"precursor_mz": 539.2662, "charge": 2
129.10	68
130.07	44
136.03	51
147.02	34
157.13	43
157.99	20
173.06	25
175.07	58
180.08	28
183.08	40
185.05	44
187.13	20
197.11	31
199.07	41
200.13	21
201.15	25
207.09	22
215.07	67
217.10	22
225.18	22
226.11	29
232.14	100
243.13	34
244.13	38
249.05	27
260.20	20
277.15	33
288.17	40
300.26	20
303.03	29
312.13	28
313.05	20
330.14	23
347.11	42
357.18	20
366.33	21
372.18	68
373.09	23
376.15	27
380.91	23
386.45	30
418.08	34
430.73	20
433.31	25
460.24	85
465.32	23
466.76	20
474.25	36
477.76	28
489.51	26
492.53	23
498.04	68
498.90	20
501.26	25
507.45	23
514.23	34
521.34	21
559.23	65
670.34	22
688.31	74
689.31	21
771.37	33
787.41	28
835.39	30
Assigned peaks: 175.07 -> y1, 232.14 -> y2, 347.11 -> y3, 460.24 -> y4, 559.23 -> y5, 688.31 -> y6, 835.39 -> y7, 418.08 -> y7^2, 243.13 -> b2, 157.13 -> y1-H2O, 330.14 -> y3-NH3, 670.34 -> y6-H2O, 225.18 -> b2-H2O, 372.18 -> b3-H2O, 215.07 -> a2, 373.09 -> b3-H2O iso1, 689.31 -> y6 iso1
Leading candidate: EIM[+15.9949]EVLDGR (confident)
Modified residues: oxidation on M3; Elemental formula: C44H76N12O17S; Error: +0.6 ppm; Intensity explained: 37%; Neutral mass: 1076.518 Da

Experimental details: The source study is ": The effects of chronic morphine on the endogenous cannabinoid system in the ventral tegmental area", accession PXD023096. The material is from Rattus norvegicus. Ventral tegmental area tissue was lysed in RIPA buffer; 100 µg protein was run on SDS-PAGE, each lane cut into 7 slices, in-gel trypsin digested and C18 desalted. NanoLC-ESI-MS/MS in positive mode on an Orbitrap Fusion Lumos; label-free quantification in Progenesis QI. The sample: strain: Sprague Dawley; material: ventral tegmental area tissue; extract: RIPA lysate, SDS-PAGE in-gel trypsin digest. The instrument in this experiment was Orbitrap Fusion Lumos. Low-resolution MS/MS; allow 0.5 m/z on fragment masses.